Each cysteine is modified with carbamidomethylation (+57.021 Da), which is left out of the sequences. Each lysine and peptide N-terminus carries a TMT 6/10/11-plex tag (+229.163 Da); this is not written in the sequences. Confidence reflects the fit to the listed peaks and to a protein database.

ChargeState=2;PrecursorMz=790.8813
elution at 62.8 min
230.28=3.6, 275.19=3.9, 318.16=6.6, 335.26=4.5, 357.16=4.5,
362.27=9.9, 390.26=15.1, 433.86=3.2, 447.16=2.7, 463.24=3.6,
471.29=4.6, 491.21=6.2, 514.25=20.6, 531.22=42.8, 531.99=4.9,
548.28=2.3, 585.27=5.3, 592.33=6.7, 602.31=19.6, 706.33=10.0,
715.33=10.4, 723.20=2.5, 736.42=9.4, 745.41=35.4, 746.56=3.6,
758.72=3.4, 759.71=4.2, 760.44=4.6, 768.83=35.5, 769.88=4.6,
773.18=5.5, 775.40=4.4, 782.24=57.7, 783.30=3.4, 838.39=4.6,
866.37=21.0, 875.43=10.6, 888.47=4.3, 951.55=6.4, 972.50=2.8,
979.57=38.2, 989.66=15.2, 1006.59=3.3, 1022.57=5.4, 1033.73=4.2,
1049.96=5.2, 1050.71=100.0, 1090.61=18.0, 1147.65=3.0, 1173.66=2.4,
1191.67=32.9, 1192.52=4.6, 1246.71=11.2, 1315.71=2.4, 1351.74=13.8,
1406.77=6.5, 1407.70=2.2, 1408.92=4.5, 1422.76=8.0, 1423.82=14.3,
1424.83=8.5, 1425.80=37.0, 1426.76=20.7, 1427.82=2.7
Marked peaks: 335.26 -> y2, 531.22 -> y4, 602.31 -> y5, 715.33 -> y6, 875.43 -> y7, 989.66 -> y8, 1090.61 -> y9, 1191.67 -> y10, 390.26 -> b1, 491.21 -> b2, 592.33 -> b3, 706.33 -> b4, 866.37 -> b5, 979.57 -> b6, 1050.71 -> b7, 1147.65 -> b8, 1246.71 -> b9, 1406.77 -> b10, 318.16 -> y2-NH3, 514.25 -> y4-NH3, 585.27 -> y5-NH3, 972.50 -> y8-NH3, 1173.66 -> y10-H2O, 362.27 -> a1, 463.24 -> a2, 838.39 -> a5, 951.55 -> a6, 1022.57 -> a7, 782.24 -> prec-H2O++, 1192.52 -> y10 isotope, 1407.70 -> b10 isotope
Candidates: {"CTTNCLAPVCR": "99%"}
Mods: only the fixed ones
Chemical formula: C60[13C]4H110N19[15N]O20S3
Monoisotopic mass: 1579.7472 Da
Backbone bonds with an ion: 10 of 10
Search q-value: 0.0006
Species: Paratrimastix pyriformis
Neutral mass: 1579.748 Da
Peptide ends: one end was not made by the enzyme
Order taken from the database: none

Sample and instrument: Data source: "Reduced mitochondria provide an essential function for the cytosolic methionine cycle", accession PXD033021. Derived from Paratrimastix pyriformis. Conditions of this sample: material: cells; tmt channels: differential centrifugation subcellular fractions (LOPIT). Proteins were digested with trypsin. Instrument: Orbitrap Fusion; fragmentation: CID. The fragment scans are low resolution (about ±0.5 m/z).